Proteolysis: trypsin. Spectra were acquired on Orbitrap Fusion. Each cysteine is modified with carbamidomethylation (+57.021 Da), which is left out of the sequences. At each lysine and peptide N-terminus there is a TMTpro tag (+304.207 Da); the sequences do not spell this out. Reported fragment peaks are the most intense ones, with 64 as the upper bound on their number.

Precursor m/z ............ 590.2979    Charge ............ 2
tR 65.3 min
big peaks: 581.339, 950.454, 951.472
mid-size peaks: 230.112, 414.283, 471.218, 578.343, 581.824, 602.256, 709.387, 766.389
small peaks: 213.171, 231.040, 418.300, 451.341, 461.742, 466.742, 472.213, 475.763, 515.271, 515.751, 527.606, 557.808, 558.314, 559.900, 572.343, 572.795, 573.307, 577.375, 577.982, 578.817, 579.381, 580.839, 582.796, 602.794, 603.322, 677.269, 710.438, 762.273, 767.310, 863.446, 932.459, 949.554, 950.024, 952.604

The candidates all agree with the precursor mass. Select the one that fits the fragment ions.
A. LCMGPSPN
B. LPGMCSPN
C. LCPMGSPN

(A)

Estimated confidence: 0.99
Annotation:
- 230.11: y2
- 418.30: b1
- 471.22: y5
- 472.21: y5 iso1
- 578.34: b2
- 602.26: y6
- 709.39: b3
- 762.27: y7
- 766.39: b4
- 863.45: b5
- 932.46: b6-H2O
- 950.45: b6
- 951.47: b6 iso1